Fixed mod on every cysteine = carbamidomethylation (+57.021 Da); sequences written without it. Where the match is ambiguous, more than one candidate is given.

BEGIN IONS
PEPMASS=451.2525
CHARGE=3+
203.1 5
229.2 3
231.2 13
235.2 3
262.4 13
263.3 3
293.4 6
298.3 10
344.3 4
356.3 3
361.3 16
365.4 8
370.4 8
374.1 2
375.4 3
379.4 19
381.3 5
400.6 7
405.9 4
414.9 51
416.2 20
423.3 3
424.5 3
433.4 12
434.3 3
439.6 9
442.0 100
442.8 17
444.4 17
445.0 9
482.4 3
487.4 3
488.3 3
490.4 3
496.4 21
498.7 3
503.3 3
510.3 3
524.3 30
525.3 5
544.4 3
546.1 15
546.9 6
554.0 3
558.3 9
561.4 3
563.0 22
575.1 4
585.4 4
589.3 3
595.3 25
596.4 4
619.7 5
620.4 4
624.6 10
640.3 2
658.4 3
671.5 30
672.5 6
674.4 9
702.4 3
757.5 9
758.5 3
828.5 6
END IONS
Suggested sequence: LFRPGSVAYVSR
Confidence: 99%
PTMs: none
Molecular formula: C62H98N18O16
Monoisotopic mass: 1350.7408 Da
Mass error: -3.8 ppm
Share of listed intensity explained: 34%
Cleavages seen: 5 of 11
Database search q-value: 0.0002
Neutral mass: 1350.736 Da
What each peak is:
* 361.3 = y3
* 524.3 = y4
* 595.3 = y5
* 298.3 = y5++
* 658.4 = b6
* 757.5 = b7
* 379.4 = b7++
* 828.5 = b8
* 414.9 = b8++
* 546.1 = b10++
* 496.4 = b9++ or b4-H2O
* 525.3 = y4 isotope
* 596.4 = y5 isotope
* 758.5 = b7 isotope

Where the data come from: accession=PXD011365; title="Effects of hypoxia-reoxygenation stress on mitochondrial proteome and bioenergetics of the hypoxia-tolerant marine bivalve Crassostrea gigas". The material is from Magallana gigas. Recorded for this sample: material: gill mitochondria; extract: phosphoprotein-enriched mitochondrial proteins. Digestion of the proteins employed trypsin. Fragments were measured at unit resolution, so match them within 0.5 m/z.